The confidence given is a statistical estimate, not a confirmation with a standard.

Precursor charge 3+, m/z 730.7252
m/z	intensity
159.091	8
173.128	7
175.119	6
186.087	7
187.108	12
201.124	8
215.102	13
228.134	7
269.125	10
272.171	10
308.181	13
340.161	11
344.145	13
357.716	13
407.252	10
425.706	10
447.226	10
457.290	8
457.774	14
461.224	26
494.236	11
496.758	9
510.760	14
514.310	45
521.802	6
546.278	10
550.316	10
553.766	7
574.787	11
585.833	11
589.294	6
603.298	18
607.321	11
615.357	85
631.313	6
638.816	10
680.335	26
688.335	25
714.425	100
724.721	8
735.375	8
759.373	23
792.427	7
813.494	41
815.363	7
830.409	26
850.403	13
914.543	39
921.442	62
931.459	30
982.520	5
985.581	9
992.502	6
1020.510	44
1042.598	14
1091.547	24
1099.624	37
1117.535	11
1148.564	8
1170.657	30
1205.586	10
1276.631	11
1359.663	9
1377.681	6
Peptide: VQEHIQDAVAGGATVVTGGKPR (almost certain)
Formula: C93H156N30O31
Precursor mass error: -0.7 ppm
Backbone bonds with an ion: 18 of 21
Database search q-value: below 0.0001
Source protein: Succinate semialdehyde dehydrogenase (Pden_2257, A1B4A5)
Organism: Paracoccus denitrificans
Neutral mass: 2189.154 Da
Order taken from the database: V1-Q2, E3-H4, G19-K20
Interpreted peaks:
ion	m/z
int. TV-28	173.128
y(1)	175.119
int. AGG	186.087
int. TV	201.124
b(2)	228.134
y(2)	272.171
y(6)(2+)	308.181
y(7)(2+)	357.716
y(8)(2+)	407.252
b(7)(2+)	425.706
y(4)	457.290
y(9)(2+)	457.774
b(8)(2+)	461.224
b(4)	494.236
b(9)(2+)	510.760
y(5)	514.310
y(11)(2+)	521.802
b(10)(2+)	546.278
y(12)(2+)	550.316
b(11)(2+)	574.787
y(13)(2+)	585.833
b(12)(2+)	603.298
b(5)	607.321
y(6)	615.357
b(13)(2+)	638.816
b(14)-18(2+)	680.335
y(7)	714.425
p-18(3+)	724.721
b(6)	735.375
y(17)(2+)	792.427
y(8)	813.494
b(17)-17(2+)	830.409
b(7)	850.403
y(9)	914.543
b(8)	921.442
y(10)	985.581
b(9)	1020.510
y(11)	1042.598
b(10)	1091.547
y(12)	1099.624
b(11)	1148.564
y(13)	1170.657
b(12)	1205.586
b(13)	1276.631
b(14)-18	1359.663
b(14)	1377.681
Likely co-fragmented peptide: DVEWTAAGAEAANR [z=2] - b(2) 215.102, b(3) 344.145, y(6) 631.313, y(7) 688.335, y(8) 759.373, y(10) 931.459, y(11) 1117.535

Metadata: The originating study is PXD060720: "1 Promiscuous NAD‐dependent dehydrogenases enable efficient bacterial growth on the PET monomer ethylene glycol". The origin of the sample is Paracoccus denitrificans SD1. Conditions of this sample: material: cells. Protease: trypsin. MS instrument: Orbitrap Exploris 480 | fragmentation: HCD.